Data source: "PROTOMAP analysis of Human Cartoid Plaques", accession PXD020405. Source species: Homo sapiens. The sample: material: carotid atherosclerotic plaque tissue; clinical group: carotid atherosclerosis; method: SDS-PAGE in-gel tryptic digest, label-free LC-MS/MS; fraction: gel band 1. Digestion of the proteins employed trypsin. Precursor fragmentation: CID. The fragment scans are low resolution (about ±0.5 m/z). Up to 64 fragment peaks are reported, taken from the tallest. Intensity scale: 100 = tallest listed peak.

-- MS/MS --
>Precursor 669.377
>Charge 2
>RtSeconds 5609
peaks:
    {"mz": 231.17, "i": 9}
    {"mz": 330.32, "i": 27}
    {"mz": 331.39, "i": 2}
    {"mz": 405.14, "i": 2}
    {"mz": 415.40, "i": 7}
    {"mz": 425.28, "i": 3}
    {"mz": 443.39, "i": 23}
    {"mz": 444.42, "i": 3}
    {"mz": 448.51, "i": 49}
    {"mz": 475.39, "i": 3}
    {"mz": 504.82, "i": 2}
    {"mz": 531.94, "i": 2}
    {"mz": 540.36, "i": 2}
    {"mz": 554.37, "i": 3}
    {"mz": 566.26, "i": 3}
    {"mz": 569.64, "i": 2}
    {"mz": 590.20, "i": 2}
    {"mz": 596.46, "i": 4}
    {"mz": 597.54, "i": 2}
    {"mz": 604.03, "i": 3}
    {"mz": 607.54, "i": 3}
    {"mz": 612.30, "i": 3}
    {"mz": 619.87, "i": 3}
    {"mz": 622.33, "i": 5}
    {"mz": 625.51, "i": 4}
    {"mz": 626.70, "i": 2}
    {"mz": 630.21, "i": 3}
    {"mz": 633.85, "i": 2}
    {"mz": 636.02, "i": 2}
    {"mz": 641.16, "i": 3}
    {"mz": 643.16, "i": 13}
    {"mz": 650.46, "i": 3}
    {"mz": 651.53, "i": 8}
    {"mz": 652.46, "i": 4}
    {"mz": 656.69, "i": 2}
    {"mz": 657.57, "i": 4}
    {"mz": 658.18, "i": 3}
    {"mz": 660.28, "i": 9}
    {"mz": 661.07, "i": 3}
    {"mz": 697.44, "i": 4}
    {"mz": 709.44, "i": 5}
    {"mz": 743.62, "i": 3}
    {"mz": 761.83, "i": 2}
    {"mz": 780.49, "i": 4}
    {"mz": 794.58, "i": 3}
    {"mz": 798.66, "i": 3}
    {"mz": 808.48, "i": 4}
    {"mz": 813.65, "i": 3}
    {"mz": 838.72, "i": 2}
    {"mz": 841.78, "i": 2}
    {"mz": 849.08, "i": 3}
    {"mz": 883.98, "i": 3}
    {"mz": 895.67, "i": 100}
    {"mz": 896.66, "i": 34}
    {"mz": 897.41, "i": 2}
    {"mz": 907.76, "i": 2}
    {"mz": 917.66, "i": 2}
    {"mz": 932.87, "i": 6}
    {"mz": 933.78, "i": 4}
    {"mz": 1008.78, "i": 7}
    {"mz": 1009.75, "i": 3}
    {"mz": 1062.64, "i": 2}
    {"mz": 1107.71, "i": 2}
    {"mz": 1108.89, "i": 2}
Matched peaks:
y3: 475.39
y6: 798.66
y7: 895.67
y7++: 448.51
y8: 1008.78
y9: 1107.71
b2: 231.17
b3: 330.32
b4: 443.39
b5: 540.36
y6-H2O: 780.49
b4-H2O: 425.28
a4: 415.40
p-H2O++: 660.28
b4 isotope: 444.42
y7 isotope: 896.66
y8 isotope: 1009.75
Top hit: TEVIPPLIE(+57.02)NR 70%
Observed mass: 1336.739 Da